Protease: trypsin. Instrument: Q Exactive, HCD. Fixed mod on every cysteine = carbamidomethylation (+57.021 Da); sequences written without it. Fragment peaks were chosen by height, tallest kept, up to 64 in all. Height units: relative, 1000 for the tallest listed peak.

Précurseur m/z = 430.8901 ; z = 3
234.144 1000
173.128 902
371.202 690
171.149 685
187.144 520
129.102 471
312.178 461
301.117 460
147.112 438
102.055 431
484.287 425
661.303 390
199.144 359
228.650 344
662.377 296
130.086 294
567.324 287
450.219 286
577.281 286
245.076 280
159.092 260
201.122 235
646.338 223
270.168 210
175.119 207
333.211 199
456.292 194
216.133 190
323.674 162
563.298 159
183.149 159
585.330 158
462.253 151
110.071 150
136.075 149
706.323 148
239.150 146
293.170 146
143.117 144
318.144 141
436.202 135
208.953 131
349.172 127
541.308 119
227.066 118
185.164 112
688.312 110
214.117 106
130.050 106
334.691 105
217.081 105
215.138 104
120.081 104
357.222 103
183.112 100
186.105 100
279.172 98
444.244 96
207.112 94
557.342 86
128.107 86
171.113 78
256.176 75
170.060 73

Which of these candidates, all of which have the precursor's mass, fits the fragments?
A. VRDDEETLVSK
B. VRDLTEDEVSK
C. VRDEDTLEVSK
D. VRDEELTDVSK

B - VRDLTEDEVSK. Matched b and y ions per candidate: 6 for A, 12 for B, 7 for C and 7 for D.

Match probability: 0.99
Peak assignments:
m/z 147.112: y1
m/z 234.144: y2
m/z 333.211: y3
m/z 462.253: y4
m/z 577.281: y5
m/z 706.323: y6
m/z 256.176: b2
m/z 371.202: b3
m/z 186.105: b3^2
m/z 484.287: b4
m/z 585.330: b5
m/z 293.170: b5^2
m/z 129.102: y1-H2O
m/z 130.086: y1-NH3
m/z 216.133: y2-H2O
m/z 444.244: y4-H2O
m/z 688.312: y6-H2O
m/z 239.150: b2-NH3
m/z 120.081: b2-NH3^2
m/z 567.324: b5-H2O
m/z 456.292: a4
m/z 557.342: a5
m/z 102.055: imm. E